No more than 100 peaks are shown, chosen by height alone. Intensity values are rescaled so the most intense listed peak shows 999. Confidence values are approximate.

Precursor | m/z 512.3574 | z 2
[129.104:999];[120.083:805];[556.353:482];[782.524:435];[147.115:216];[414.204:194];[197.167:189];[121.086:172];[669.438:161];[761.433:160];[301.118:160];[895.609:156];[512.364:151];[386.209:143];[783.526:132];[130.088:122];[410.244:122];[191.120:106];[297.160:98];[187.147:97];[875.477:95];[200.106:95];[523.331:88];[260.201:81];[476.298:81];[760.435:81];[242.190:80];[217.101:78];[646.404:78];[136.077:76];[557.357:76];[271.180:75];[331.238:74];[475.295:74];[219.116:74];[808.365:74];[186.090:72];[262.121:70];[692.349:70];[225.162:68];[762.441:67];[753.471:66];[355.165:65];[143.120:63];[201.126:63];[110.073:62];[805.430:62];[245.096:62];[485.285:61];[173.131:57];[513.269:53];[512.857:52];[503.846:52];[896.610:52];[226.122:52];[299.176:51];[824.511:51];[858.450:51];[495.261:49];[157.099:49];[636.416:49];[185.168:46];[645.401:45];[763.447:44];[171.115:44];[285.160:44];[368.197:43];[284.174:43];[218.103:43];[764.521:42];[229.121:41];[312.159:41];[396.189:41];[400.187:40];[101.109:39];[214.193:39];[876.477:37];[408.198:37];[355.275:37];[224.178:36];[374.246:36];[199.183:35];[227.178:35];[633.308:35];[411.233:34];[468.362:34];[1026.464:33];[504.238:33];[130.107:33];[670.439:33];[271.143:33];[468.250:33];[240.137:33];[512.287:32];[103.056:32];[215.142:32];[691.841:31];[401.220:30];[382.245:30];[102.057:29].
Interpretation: KIILPQAIK - high, 99%
Elemental formula: C49H90N12O11; Calculated mass: 1022.6852 Da; Precursor error: +14.7 ppm; Explained intensity: 40%; Bond coverage: 7 of 8; Source protein: Amino acid ABC transporter substrate-binding protein/permease (RAK27_02840, A0AAW9K1D5); Position in protein: 397-405; Taxon: Carnobacterium maltaromaticum; Neutral mass: 1022.700 Da
Peak labels:
  101.109 a1
  129.104 y1-H2O
  130.088 y1-NH3
  130.107 y1-H2O 13C
  147.115 y1
  214.193 a2
  224.178 b2-H2O
  225.162 b2-NH3
  242.190 b2
  260.201 y2
  297.160 int PQA
  331.238 y3
  355.275 b3
  374.246 b7-NH3++
  410.244 int LPQA
  468.362 b4
  503.846 precursor-NH3++
  556.353 y5
  557.357 y5 13C
  669.438 y6
  670.439 y6 13C
  782.524 y7
  783.526 y7 13C
  895.609 y8
  896.610 y8 13C

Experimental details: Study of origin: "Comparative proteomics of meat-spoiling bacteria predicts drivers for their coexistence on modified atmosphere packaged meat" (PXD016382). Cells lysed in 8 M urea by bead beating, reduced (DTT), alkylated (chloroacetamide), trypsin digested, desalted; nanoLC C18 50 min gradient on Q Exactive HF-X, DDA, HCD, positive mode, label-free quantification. enzyme=trypsin. Fragmentation: HCD; instrument: Q Exactive HF-X.